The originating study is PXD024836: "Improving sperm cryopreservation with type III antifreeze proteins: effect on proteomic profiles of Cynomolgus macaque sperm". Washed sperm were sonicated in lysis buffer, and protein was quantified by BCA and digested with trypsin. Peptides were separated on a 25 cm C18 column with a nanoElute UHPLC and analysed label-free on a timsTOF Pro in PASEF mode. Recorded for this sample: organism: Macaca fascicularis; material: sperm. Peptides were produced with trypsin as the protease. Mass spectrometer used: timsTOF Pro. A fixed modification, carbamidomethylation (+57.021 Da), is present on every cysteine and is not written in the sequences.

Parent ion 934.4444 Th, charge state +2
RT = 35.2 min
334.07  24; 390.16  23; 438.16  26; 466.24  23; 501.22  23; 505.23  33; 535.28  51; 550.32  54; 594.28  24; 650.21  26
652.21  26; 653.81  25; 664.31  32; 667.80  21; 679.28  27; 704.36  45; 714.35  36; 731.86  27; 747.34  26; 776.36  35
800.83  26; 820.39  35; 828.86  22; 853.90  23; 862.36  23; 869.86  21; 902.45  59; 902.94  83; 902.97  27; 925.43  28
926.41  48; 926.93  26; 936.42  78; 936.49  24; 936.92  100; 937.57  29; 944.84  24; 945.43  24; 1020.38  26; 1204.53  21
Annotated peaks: y5 535.28, b10-NH3++ 594.28, b6 714.35, p-CH4SO++ 902.45
Hits:
* TIRPMDM[Oxidation]ETIEASVMK - weak
Observed mass: 1866.874 Da